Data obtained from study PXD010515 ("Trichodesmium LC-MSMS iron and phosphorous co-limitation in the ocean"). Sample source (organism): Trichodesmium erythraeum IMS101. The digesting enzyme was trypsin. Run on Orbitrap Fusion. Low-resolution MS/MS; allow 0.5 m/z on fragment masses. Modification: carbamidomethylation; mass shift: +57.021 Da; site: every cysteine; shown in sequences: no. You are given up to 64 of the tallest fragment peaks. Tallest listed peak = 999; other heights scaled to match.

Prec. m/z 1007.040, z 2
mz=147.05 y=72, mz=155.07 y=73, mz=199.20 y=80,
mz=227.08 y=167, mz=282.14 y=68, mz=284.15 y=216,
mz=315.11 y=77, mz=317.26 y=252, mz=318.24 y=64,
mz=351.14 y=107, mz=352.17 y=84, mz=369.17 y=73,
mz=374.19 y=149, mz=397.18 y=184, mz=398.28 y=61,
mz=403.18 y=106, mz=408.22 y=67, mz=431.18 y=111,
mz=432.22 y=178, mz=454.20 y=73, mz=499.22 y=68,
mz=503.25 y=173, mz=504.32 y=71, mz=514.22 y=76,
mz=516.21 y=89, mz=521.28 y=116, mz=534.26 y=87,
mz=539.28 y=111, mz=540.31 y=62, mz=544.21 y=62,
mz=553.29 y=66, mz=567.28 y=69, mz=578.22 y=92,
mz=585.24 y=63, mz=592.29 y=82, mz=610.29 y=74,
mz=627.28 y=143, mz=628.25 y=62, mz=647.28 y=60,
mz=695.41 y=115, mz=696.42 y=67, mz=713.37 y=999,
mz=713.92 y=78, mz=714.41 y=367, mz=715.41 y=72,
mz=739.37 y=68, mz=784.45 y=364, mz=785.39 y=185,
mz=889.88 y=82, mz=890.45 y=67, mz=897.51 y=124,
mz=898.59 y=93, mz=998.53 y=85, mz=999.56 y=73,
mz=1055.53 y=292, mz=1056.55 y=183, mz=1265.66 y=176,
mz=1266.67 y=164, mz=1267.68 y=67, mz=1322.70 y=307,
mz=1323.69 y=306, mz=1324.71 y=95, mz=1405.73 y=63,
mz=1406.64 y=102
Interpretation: IGPEFM[Oxidation]GPLGTLAPLADGLK, almost certain
Elemental formula: C92H149N21O27S; Intensity explained: 53%; Bonds covered: 13 of 19; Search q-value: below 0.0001; From protein: NAD(P)H-quinone oxidoreductase subunit 1 (ndhA, Q115G5); Precursor neutral mass: 2012.065 Da; Residues the ladder does not order: I1-E4, P8-L9, P14-L15, G18-L19
Fragment ions:
147.05: y1
317.26: y3
369.17: a4
397.18: b4
398.28: b4+i
432.22: y4
503.25: y5
504.32: y5+i
516.21: a5
544.21: b5
695.41: y7-H2O
713.37: y7
784.45: y8
785.39: y8+i
897.51: y9
998.53: y10
1055.53: y11
1056.55: y11+i
1265.66: y13
1266.67: y13+i
1322.70: y14
1323.69: y14+i